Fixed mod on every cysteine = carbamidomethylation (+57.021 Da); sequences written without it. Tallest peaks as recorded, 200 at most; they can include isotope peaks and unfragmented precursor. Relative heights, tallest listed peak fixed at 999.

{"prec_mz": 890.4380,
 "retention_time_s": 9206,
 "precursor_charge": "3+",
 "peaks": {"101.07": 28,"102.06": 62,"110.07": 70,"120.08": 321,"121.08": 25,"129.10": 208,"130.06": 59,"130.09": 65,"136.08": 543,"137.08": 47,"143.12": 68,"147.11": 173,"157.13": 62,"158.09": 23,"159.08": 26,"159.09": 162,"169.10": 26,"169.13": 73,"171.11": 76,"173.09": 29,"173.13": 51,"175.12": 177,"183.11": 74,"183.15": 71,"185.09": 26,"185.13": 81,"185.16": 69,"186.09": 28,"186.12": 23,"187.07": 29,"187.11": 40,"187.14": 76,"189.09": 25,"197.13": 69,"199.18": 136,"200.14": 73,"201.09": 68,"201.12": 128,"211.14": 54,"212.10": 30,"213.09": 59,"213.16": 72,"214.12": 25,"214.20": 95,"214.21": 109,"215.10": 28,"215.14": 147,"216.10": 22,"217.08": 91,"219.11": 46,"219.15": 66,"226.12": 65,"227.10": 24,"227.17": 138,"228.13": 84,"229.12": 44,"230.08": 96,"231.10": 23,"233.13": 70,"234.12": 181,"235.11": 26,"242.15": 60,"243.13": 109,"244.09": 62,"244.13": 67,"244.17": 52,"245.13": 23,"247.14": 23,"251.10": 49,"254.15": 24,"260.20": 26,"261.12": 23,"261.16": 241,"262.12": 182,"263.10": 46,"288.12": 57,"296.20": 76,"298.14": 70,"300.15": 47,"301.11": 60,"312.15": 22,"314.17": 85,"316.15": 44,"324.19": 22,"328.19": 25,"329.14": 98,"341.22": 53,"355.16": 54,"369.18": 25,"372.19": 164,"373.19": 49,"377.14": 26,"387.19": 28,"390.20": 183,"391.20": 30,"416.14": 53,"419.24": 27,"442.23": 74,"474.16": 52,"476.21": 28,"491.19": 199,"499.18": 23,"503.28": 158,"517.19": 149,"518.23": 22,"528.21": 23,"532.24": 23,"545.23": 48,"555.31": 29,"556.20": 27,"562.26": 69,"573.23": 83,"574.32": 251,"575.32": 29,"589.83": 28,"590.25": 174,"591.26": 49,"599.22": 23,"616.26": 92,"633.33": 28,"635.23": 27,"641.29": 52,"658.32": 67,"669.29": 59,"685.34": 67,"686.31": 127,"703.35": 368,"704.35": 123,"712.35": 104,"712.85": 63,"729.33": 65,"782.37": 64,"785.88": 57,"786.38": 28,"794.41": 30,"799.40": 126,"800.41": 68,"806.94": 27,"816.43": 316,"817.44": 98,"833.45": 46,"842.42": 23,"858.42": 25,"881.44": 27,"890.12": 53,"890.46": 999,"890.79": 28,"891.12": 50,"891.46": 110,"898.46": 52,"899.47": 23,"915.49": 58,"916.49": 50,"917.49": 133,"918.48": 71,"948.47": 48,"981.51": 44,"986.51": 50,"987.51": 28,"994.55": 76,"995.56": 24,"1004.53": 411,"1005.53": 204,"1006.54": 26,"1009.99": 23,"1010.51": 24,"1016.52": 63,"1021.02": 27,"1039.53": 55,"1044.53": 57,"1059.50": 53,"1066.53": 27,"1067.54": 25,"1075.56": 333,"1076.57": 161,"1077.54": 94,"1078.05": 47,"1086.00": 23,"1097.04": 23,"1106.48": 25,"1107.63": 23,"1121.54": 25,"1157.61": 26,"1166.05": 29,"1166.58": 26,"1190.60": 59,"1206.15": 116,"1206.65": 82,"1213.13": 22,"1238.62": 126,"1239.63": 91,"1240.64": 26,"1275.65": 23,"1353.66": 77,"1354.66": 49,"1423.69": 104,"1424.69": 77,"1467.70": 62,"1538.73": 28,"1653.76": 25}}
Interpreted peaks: 147.11 (y1), 261.16 (y2), 390.20 (y3), 503.28 (y4), 574.32 (y5), 1075.56 (y10), 1238.62 (y11), 1353.66 (y12), 1467.70 (y13), 1538.73 (y14), 1653.76 (y15), 262.12 (b2), 491.19 (b4), 590.25 (b5), 915.49 (b8), 129.10 (y1-18), 130.09 (y1-17), 244.13 (y2-17), 372.19 (y3-18), 685.34 (y6-18), 474.16 (b4-17), 573.23 (b5-17), 686.31 (b6-17), 799.40 (b7-17), 898.46 (b8-17), 234.12 (a2), 562.26 (a5), 157.13 (AL-28 internal), 158.09 (AN-28 internal), 159.08 (DA-28 internal), 169.10 (SV-18 internal), 173.09 (EA-28 internal), 173.13 (VT-28 internal), 183.11 (VT-18 internal), 185.13 (AL internal), 185.16 (VL-28 internal), 186.09 (AN internal), 187.07 (DA internal), 187.11 (SV internal), 189.09 (TD-28 internal), 199.18 (LI-28 internal), 201.09 (EA internal), 201.12 (VT internal), 213.16 (VL internal), 215.10 (DV internal), 215.14 (LE-28 internal), 216.10 (EN-28 internal), 217.08 (TD internal), 227.17 (LI internal), 229.12 (VE internal), 230.08 (ND internal), 243.13 (LE internal), 244.09 (EN internal), 251.10 (YS internal), 288.12 (TDA internal), 298.14 (VTD-18 internal), 300.15 (VEA internal), 301.11 (DAN internal), 314.17 (EAL internal), 316.15 (VTD internal), 328.19 (DVL internal), 329.14 (NDV internal), 377.14 (FND internal), 387.19 (VTDA internal), 416.14 (DAND internal), 442.23 (NDVL internal), 476.21 (FNDV internal), 102.06 (immonium E), 120.08 (immonium F), 136.08 (immonium Y), 121.08 (immonium F+i), 137.08 (immonium Y+i), 245.13 (y2-17+i), 373.19 (y3-18+i), 391.20 (y3+i), 575.32 (y5+i), 591.26 (b5+i), 800.41 (b7-17+i), 899.47 (b8-17+i), 916.49 (b8+i), 1076.57 (y10+i), 1239.63 (y11+i), 1240.64 (y11+2i), 1354.66 (y12+i)
Candidate: NFNDVLIVTDANDYSSVVEALENK, 99%
Modified residues: none | Chemical formula: C116H181N29O43 | Theoretical neutral mass: 2668.2868 Da | Matched intensity: 49% | Cleavages seen: 15 of 23 | Order not shown by the fragments: N1-F2, N3-D4, L6-V8, S15-E19

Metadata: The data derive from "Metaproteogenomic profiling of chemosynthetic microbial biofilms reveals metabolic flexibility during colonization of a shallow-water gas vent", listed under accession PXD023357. Metaproteogenomic study of filamentous chemosynthetic microbial biofilms at a shallow-water CO2/H2S gas vent, comparing a young biofilm (grown 4 days on glass slides) with an established filament community on rocks. One sample of each stage was analysed by label-free metaproteomics, with metagenomes used for protein identification. Sample details: organism: microbial mat metagenome (Epsilon- and Gammaproteobacteria); material: filamentous microbial biofilm; setting: shallow-water marine gas vent, about 3 m depth; extract: total protein, Laemmli buffer and urea, in-gel trypsin digest; method: label-free nanoLC-MS/MS, C18, Q Exactive HF, data-dependent acquisition. enzyme=trypsin.